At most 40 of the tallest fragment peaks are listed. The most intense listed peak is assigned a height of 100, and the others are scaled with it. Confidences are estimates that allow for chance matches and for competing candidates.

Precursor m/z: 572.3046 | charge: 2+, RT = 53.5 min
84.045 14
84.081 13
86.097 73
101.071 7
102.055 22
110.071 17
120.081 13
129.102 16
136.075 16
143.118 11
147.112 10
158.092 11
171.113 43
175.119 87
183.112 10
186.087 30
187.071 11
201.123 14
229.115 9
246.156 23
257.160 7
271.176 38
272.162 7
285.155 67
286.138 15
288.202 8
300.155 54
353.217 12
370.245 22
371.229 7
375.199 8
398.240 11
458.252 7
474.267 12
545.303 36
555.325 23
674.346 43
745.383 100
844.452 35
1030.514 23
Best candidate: LGEVAEAVEAR
Match confidence: 99%
Runners-up: none
Formula: C48H82N14O18
Monoisotopic mass: 1142.5932 Da
Share of listed intensity explained: 64%
Backbone bonds with an ion: 10 of 10
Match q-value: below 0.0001
Measured neutral mass: 1142.595 Da
Order taken from the database: none
Marked peaks:
84.045 14 imm(E-H2O)
84.081 13 unassigned
86.097 73 imm(L/I)
101.071 7 unassigned
102.055 22 imm(E)
110.071 17 unassigned
120.081 13 unassigned
129.102 16 unassigned
136.075 16 unassigned
143.118 11 a2
147.112 10 unassigned
158.092 11 y1-NH3
171.113 43 b2
175.119 87 y1
183.112 10 unassigned
186.087 30 unassigned
187.071 11 internal-GE
201.123 14 unassigned
229.115 9 unassigned
246.156 23 y2
257.160 7 unassigned
271.176 38 unassigned
272.162 7 a3
285.155 67 unassigned
286.138 15 internal-GEV
288.202 8 unassigned
300.155 54 b3
353.217 12 unassigned
370.245 22 unassigned
371.229 7 unassigned
375.199 8 y3
398.240 11 unassigned
458.252 7 unassigned
474.267 12 y4
545.303 36 y5
555.325 23 unassigned
674.346 43 y6
745.383 100 y7
844.452 35 y8
1030.514 23 y10

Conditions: This sample is of Mus musculus origin. The study asks how loss of the adaptor protein GRB2 in microglia affects brain development and cerebrospinal fluid homeostasis. Whole brains from control (Grb2 fl/fl) mice and hydrocephalic mice with microglia-specific Grb2 deletion (Cx3cr1-Cre Grb2 fl/fl) were compared by label-free proteomics. Conditions of this sample: material: whole brain; genotype: wild type (Grb2 fl/fl control). Digestion protease: trypsin. The mass spectrometer used was Q Exactive Plus, with HCD as the fragmentation method.